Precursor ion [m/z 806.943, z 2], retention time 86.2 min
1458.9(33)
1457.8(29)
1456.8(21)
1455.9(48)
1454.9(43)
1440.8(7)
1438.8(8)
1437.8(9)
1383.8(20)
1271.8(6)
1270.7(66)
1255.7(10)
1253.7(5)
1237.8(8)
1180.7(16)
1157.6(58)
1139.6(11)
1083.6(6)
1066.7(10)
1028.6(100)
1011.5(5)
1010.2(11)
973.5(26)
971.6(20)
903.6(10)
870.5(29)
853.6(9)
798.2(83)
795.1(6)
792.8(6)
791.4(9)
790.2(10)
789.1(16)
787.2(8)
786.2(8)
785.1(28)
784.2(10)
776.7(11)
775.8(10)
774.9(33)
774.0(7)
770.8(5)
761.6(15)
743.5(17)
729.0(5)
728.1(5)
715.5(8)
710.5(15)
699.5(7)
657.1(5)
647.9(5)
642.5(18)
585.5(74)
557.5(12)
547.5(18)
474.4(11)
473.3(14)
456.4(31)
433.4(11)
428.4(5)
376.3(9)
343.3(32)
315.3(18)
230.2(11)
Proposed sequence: (tmt)-LLEGTC(cam)YNGK(tmt)
Confidence in the match: 99%
Chemical formula: C65[13C]8H119N15[15N]2O21S | Calculated monoisotopic mass: 1611.8696 Da | From protein: TNF receptor-associated factor 5 (TRAF5, O00463) | Order not shown by the fragments: none
Fragment matches:
- a_1, 315.3
- b_1, 343.3
- y_1, 376.3
- a_2, 428.4
- y_2, 433.4
- b_2, 456.4
- y_3, 547.5
- a_3, 557.5
- b_3, 585.5
- b_4, 642.5
- y_4, 710.5
- a_5, 715.5
- b_5, 743.5
- prec-H2O 2+, 798.2
- y_5, 870.5
- b_6, 903.6
- y_6, 971.6
- y_7-NH3, 1011.5
- y_7, 1028.6
- b_7, 1066.7
- y_8-H2O, 1139.6
- y_8, 1157.6
- b_8, 1180.7
- b_9, 1237.8
- y_9-NH3, 1253.7
- y_9, 1270.7
- y_9 M+1, 1271.8

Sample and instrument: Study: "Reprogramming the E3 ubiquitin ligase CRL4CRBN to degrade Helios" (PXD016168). Sample species: Homo sapiens. Recorded for this sample: run type: fraction series; strain: Jurkat; material: cells; health: T-cell acute lymphoblastic leukemia cell line; time: 4 hours; tmt channels: vehicle (DMSO) x3, ALV1 1 µM, ALV2 1 µM; fraction: 19. enzyme=trypsin. MS2 spectra: CID, acquired on Orbitrap Fusion Lumos. Fragments were measured at unit resolution, so match them within 0.5 m/z.